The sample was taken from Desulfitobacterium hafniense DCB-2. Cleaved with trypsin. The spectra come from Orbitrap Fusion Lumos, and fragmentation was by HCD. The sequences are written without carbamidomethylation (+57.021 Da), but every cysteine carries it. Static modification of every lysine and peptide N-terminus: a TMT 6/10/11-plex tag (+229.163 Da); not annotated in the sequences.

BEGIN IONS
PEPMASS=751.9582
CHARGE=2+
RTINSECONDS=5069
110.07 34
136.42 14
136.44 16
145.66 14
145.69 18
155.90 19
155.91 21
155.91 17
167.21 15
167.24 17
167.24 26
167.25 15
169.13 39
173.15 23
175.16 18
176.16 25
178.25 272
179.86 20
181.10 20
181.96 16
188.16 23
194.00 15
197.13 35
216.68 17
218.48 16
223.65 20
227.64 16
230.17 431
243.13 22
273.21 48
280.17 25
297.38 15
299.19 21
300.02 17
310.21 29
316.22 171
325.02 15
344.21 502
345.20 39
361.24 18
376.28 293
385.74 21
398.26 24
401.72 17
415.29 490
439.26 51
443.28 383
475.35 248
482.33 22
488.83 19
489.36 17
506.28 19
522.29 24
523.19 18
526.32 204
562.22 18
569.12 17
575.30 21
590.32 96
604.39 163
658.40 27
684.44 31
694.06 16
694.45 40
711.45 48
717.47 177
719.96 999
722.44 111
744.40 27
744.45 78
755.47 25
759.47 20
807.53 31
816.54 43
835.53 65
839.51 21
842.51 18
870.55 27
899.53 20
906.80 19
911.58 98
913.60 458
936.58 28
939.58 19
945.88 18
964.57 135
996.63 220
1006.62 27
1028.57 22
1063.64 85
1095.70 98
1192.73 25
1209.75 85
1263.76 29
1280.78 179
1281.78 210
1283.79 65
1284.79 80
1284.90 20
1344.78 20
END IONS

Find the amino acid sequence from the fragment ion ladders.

A neutral mass of 1501.902 Da follows from the precursor at m/z 751.9582 with charge 2+.

y ladder, starting at 19.018 for water plus a proton, read from the C-terminus:
y1 376.28: +357.26 = K(+229.16)
y2 475.35: +99.07 = V
y3 604.39: +129.04 = E
y4 717.47: +113.08 = L/I
y5 816.54: +99.07 = V
y6 913.60: +97.06 = P
The last y ion falls 589.31 short of MH+, which corresponds to an unresolved gap

b ladder, starting at 1.007 for a proton, read from the N-terminus:
b1 344.21: +343.20 = N with the terminal +229.16
b2 443.28: +99.07 = V
b3 590.32: +147.04 = M(+15.99)
b? 899.53: +309.21 = an unresolved gap
b? 1028.57: +129.04 = E
From the end of the b ladder to the whole peptide (MH+, less water): 456.33 = a gap, perhaps K(+229.16) + V

The peptide matched here is NVM(ox)PVLEVK; its mass is calculated as 1501.894 Da. Note that the steps do not separate L from I.

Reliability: 99%
Peaks accounted for: 376.28 y1; 475.35 y2; 604.39 y3; 717.47 y4; 816.54 y5; 913.60 y6; 344.21 b1; 443.28 b2; 590.32 b3; 899.53 b6; 1028.57 b7; 996.63 y7-CH4SO; 1095.70 y8-CH4SO; 526.32 b3-CH4SO; 722.44 b5-CH4SO; 835.53 b6-CH4SO; 964.57 b7-CH4SO; 1063.64 b8-CH4SO; 316.22 a1; 415.29 a2; 719.96 parent-CH4SO 2+; 310.21 int PVL; 439.26 int PVLE; 230.17 intact tag